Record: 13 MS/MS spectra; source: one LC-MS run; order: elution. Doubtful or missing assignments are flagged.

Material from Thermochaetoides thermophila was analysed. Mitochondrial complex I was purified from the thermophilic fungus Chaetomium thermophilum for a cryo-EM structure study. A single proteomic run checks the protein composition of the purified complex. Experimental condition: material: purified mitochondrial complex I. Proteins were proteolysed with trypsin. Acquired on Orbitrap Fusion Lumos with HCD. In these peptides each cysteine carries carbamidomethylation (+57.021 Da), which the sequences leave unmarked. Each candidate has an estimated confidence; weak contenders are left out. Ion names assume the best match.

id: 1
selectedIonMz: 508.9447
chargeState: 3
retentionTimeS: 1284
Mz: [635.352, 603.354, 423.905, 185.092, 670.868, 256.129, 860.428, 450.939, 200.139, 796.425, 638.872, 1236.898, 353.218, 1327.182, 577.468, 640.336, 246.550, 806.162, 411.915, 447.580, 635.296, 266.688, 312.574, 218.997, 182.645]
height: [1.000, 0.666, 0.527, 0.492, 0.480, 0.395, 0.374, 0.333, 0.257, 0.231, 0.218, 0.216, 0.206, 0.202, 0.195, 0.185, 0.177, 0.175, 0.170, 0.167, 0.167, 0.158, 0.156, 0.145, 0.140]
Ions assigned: 860.43 -> y7, 635.35 -> y11^2, 423.91 -> y11^3, 670.87 -> y12^2, 447.58 -> y12^3, 185.09 -> b2, 256.13 -> b3, 796.43 -> y7-CH4SO, 603.35 -> y11-CH4SO^2, 638.87 -> y12-CH4SO^2, 353.22 -> internal APIA
Call: SPAPIAKPKPESM(ox)R
P(correct): 60%
Precursor neutral mass: 1523.812 Da

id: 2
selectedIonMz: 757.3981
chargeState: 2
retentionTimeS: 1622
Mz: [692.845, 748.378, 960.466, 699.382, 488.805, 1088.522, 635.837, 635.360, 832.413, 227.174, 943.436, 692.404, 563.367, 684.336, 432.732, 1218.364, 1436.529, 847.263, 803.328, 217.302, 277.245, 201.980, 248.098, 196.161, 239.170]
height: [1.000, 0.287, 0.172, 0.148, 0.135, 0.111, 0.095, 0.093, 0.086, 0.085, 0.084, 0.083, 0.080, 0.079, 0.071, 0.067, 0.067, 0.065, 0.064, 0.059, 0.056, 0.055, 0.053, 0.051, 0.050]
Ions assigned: 832.41 -> y7, 960.47 -> y8, 1088.52 -> y9, 227.17 -> b2, 943.44 -> y8-NH3
Call: LLAQQQQQAAQMR
P(correct): 90%
Monoisotopic mass: 1512.7831 Da
Bond coverage: 4 of 12
Protein match: chitin synthase (CTHT_0059710, G0SEU2)
Precursor neutral mass: 1512.782 Da

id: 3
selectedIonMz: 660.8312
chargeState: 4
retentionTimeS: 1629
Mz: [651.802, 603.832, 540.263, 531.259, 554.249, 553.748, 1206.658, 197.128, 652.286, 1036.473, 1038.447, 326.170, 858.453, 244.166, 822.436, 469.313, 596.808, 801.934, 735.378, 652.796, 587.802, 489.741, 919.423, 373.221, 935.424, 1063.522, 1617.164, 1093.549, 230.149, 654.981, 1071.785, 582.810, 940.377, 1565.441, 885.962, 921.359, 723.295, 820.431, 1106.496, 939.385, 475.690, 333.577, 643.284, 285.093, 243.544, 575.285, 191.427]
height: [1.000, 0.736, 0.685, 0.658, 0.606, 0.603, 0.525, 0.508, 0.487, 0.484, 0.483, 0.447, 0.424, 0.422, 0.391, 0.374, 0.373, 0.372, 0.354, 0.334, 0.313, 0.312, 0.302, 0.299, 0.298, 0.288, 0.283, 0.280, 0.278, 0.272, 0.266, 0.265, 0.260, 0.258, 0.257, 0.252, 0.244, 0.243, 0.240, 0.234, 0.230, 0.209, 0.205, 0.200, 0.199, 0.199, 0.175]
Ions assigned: 244.17 -> y2, 469.31 -> y4, 1206.66 -> y12, 603.83 -> y12^2, 801.93 -> y16^2, 939.39 -> b9, 1038.45 -> b10, 326.17 -> internal PVE
Call: SEAPHNSDTVPVEAPAGGNQNVPKPK
P(correct): 60%
Precursor neutral mass: 2639.296 Da

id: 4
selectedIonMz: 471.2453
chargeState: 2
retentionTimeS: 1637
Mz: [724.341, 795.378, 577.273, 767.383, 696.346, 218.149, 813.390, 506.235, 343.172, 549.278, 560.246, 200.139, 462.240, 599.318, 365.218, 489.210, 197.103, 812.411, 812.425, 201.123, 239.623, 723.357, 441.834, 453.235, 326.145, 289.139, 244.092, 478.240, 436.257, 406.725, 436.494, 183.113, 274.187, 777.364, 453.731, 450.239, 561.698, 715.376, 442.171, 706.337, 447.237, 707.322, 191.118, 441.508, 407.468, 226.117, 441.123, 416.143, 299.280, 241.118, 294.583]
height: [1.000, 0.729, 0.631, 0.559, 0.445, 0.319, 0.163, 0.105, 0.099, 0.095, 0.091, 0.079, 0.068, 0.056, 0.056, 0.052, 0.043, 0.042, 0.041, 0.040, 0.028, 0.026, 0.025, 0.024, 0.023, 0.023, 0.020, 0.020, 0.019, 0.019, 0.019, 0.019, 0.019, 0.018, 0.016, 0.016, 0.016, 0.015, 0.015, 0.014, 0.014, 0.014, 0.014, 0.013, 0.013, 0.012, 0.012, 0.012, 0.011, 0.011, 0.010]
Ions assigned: 218.15 -> y2, 365.22 -> y3, 436.26 -> y4, 599.32 -> y5, 406.73 -> y7^2, 343.17 -> b3, 506.24 -> b4, 577.27 -> b5, 289.14 -> b5^2, 724.34 -> b6, 795.38 -> b7, 200.14 -> y2-H2O, 201.12 -> y2-NH3, 326.15 -> b3-NH3, 489.21 -> b4-NH3, 560.25 -> b5-NH3, 706.34 -> b6-H2O, 777.36 -> b7-H2O, 478.24 -> a4, 549.28 -> a5, 696.35 -> a6, 767.38 -> a7, 462.24 -> precursor-H2O^2
Call: (ac)-SGRYAFAK
P(correct): 99%
Monoisotopic mass: 940.4767 Da
Bond coverage: 6 of 7
Protein match: NADH dehydrogenase-like protein (CTHT_0014320, G0S1P3)
Precursor neutral mass: 940.476 Da

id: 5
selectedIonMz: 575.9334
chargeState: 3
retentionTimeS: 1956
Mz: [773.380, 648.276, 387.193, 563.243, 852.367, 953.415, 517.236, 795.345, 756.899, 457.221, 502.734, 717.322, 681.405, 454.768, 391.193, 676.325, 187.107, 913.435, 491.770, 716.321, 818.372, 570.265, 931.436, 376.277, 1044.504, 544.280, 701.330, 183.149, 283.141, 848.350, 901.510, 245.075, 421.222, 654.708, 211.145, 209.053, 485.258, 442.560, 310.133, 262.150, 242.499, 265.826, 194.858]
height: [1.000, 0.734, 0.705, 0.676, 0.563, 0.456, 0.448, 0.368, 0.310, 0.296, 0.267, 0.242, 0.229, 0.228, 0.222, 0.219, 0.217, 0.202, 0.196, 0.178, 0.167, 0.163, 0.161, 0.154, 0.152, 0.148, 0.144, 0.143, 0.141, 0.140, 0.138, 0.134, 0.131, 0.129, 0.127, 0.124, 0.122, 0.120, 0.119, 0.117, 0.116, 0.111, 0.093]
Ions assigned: 262.15 -> y2, 391.19 -> y3, 563.24 -> y5, 676.33 -> y6, 773.38 -> y7, 387.19 -> y7^2, 517.24 -> b5, 648.28 -> b6, 795.35 -> b7, 852.37 -> b8, 953.42 -> b9, 913.44 -> y9-H2O, 457.22 -> y9-H2O^2, 183.15 -> internal PI-CO, 211.15 -> internal PI, 245.08 -> internal DE
Call: RASSDMFGTPIGDESR
P(correct): 99%
Monoisotopic mass: 1724.7788 Da
Bond coverage: 9 of 15
Protein match: Putative RNA polymerase II transcription factor (CTHT_0043170, G0SAR0)
Precursor neutral mass: 1724.778 Da

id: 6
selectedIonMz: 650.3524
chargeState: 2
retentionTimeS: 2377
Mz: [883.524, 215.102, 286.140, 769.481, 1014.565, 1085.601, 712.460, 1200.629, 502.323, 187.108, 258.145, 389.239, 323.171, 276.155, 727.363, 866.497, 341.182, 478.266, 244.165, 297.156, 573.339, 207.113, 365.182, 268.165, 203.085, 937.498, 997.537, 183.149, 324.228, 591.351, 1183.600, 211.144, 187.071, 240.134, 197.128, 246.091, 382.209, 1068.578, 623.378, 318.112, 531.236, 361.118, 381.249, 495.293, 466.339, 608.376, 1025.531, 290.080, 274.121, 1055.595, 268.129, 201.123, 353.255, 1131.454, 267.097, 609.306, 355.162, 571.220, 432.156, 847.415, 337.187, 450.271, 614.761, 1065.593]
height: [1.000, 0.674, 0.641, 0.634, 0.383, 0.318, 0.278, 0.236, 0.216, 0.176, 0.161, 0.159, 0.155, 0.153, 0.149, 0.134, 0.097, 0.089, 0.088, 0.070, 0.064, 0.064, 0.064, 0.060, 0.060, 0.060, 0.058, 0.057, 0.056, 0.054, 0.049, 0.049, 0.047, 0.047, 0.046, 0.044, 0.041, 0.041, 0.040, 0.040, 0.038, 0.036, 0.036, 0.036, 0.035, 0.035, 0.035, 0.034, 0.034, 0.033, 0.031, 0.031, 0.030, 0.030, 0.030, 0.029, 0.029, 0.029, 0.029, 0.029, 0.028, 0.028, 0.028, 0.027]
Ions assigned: 276.16 -> y2, 389.24 -> y3, 502.32 -> y4, 712.46 -> y6, 769.48 -> y7, 883.52 -> y8, 1014.57 -> y9, 1085.60 -> y10, 1200.63 -> y11, 215.10 -> b2, 286.14 -> b3, 866.50 -> y8-NH3, 997.54 -> y9-NH3, 1068.58 -> y10-NH3, 1183.60 -> y11-NH3, 268.13 -> b3-H2O, 571.22 -> b6-NH3, 187.11 -> a2, 258.15 -> a3, 183.15 -> internal PI-CO, 187.07 -> internal DA, 203.09 -> internal AM, 211.14 -> internal PI, 246.09 -> internal MN, 268.17 -> internal GPI, 318.11 -> internal DAM, 324.23 -> internal PIL, 381.25 -> internal GPIL, 382.21 -> internal NGPI, 432.16 -> internal DAMN
Call: VDAMNGPILLEK
P(correct): 99%
Monoisotopic mass: 1298.6904 Da
Bond coverage: 9 of 11
Protein match: Exocyst complex component SEC15 (CTHT_0022530, G0S4E5)
Precursor neutral mass: 1298.690 Da

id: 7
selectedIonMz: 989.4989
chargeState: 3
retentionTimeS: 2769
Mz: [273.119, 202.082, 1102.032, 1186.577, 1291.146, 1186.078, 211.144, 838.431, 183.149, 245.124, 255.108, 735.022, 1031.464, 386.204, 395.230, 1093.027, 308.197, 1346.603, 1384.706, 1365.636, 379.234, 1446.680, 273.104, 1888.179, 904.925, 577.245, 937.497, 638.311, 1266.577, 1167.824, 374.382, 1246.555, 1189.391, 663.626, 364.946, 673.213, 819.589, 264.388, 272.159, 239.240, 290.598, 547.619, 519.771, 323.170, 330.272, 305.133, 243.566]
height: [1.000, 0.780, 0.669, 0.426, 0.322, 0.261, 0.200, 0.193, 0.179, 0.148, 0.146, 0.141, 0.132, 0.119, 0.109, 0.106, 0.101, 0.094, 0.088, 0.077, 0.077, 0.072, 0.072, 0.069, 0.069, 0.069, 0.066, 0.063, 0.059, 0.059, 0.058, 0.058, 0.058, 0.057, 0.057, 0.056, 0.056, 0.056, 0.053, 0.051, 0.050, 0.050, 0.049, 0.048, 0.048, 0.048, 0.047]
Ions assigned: 395.23 -> y3, 638.31 -> y5, 838.43 -> y7, 937.50 -> y8, 1384.71 -> y12, 1102.03 -> y19^2, 1186.08 -> y21^2, 1291.15 -> y23^2, 202.08 -> b2, 273.12 -> b3, 386.20 -> b4, 1093.03 -> y19-H2O^2, 255.11 -> b3-H2O, 245.12 -> a3, 183.15 -> internal IP-CO, 211.14 -> internal IP, 272.16 -> internal SAI, 308.20 -> internal PLP, 323.17 -> internal PPQ, 379.23 -> internal PLPA, 1186.58 -> y21^2 13C
Call: NSAIPLPAPPQMNNHGNYIVSLNEFTK
P(correct): 90%
Monoisotopic mass: 2965.4756 Da
Bond coverage: 10 of 26
Protein match: Electron transfer flavoprotein-ubiquinone oxidoreductase (CTHT_0042730, G0SAL7)
Precursor neutral mass: 2965.475 Da

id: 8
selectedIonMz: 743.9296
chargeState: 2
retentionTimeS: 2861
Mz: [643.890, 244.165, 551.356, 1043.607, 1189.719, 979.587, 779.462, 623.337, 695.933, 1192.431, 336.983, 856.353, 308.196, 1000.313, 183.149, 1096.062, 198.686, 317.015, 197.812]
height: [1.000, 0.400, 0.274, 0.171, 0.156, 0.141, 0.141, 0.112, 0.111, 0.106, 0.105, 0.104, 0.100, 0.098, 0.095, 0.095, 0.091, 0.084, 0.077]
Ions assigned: 244.17 -> y2, 551.36 -> y5, 779.46 -> y7, 979.59 -> y9, 1189.72 -> y11, 643.89 -> y12^2, 308.20 -> internal PPL, 623.34 -> internal PPLSID
Call: EAPPLSIDIPPLPK
P(correct): 90%
Monoisotopic mass: 1485.8443 Da
Bond coverage: 6 of 13
Protein match: WD40 repeat-containing protein (CTHT_0004660, G0RXX8)
Precursor neutral mass: 1485.845 Da

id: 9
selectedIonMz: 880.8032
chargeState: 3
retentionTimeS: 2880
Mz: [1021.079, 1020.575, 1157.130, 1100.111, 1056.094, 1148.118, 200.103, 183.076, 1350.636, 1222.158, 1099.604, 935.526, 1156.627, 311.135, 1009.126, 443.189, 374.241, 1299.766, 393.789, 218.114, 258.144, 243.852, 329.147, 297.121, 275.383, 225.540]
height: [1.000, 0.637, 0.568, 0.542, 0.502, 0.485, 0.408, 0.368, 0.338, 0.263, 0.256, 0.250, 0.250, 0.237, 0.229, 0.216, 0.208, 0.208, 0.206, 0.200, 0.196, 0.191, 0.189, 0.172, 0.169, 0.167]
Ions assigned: 374.24 -> y3, 935.53 -> y16^2, 1020.58 -> y18^2, 1056.09 -> y19^2, 1099.60 -> y20^2, 1156.63 -> y21^2, 329.15 -> b3, 443.19 -> b4, 258.14 -> y2-NH3, 1148.12 -> y21-NH3^2, 183.08 -> b2-H2O, 311.14 -> b3-H2O, 200.10 -> internal AQ, 1021.08 -> y18^2 13C, 1100.11 -> y20^2 13C, 1157.13 -> y21^2 13C
Call: (ac)-SAQNSAGIQTLLDAEREAQKIVQK
P(correct): 90%
Monoisotopic mass: 2639.3879 Da
Bond coverage: 6 of 23
Protein match: V-type proton ATPase subunit G (CTHT_0045530, G0S9E2)
Precursor neutral mass: 2639.388 Da

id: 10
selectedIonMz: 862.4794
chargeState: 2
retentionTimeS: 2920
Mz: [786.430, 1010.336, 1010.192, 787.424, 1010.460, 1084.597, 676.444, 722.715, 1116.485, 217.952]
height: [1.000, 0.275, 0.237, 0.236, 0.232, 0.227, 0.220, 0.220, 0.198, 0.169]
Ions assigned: 786.43 -> y8, 1084.60 -> y11
Call: LTPSQLANIPLAAMGAR
P(correct): 60%
Precursor neutral mass: 1722.944 Da

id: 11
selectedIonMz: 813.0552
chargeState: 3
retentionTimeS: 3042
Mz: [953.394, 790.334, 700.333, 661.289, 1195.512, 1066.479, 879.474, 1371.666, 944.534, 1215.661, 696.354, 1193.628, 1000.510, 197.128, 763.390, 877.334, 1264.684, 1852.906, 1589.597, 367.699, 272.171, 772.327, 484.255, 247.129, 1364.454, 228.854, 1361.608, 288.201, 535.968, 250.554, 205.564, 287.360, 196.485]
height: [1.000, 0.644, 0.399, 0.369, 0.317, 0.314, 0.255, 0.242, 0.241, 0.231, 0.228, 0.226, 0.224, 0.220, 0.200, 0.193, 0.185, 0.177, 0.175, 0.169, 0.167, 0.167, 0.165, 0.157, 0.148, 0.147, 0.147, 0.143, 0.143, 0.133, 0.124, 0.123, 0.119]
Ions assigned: 661.29 -> y5, 790.33 -> y6, 953.39 -> y7, 1066.48 -> y8, 1195.51 -> y9, 1000.51 -> b10, 1371.67 -> b13, 772.33 -> y6-H2O, 696.35 -> internal PLENLE
Call: LGAASFPLENLEEIYENENER
P(correct): 90%
Monoisotopic mass: 2436.1445 Da
Bond coverage: 6 of 20
Protein match: Putative lipid-binding protein (CTHT_0056130, G0SC68)
Precursor neutral mass: 2436.144 Da

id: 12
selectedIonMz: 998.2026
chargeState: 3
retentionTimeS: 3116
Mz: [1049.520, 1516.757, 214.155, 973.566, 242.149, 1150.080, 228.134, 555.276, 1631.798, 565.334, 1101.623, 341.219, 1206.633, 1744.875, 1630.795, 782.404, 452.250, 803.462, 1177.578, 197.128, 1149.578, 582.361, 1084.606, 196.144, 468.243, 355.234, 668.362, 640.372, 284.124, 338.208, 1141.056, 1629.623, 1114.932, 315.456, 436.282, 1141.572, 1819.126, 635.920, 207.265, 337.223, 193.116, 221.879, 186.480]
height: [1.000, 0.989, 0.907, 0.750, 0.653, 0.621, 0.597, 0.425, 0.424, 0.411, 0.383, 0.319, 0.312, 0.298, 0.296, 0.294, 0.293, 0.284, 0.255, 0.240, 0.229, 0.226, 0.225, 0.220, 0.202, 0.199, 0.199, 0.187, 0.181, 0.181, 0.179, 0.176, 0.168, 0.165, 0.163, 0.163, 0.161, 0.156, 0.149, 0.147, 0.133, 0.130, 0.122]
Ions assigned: 1049.52 -> y9, 1177.58 -> y10, 1516.76 -> y13, 1630.80 -> y14, 1149.58 -> y21^2, 242.15 -> b2, 355.23 -> b3, 582.36 -> b5, 337.22 -> b3-H2O, 338.21 -> b3-NH3, 452.25 -> b4-NH3, 565.33 -> b5-NH3, 214.16 -> a2, 228.13 -> internal IN, 284.12 -> internal PEG, 341.22 -> internal IIN, 468.24 -> internal PELQ, 555.28 -> internal PEGSAI, 1631.80 -> y14 13C
Call: QIINILPEGSAILNPELQPFCLGGDRK
P(correct): 90%
Monoisotopic mass: 2991.5852 Da
Bond coverage: 8 of 26
Protein match: Nucleoporin POM152 (POM152, G0SB44)
Precursor neutral mass: 2991.586 Da

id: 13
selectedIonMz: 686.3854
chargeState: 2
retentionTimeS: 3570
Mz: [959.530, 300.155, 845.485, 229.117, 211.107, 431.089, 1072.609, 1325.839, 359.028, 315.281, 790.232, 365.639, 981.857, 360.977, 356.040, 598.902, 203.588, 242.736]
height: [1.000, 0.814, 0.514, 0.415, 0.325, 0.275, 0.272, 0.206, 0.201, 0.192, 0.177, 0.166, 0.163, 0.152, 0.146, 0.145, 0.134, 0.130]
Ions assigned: 845.49 -> y7, 959.53 -> y8, 1072.61 -> y9, 229.12 -> b2, 300.16 -> b3, 211.11 -> b2-H2O
Call: (ac)-SVAINPLELAFR
P(correct): 90%
Monoisotopic mass: 1370.7558 Da
Bond coverage: 4 of 11
Protein match: Putative VAMP-associated protein (CTHT_0063680, G0SEG6)
Precursor neutral mass: 1370.756 Da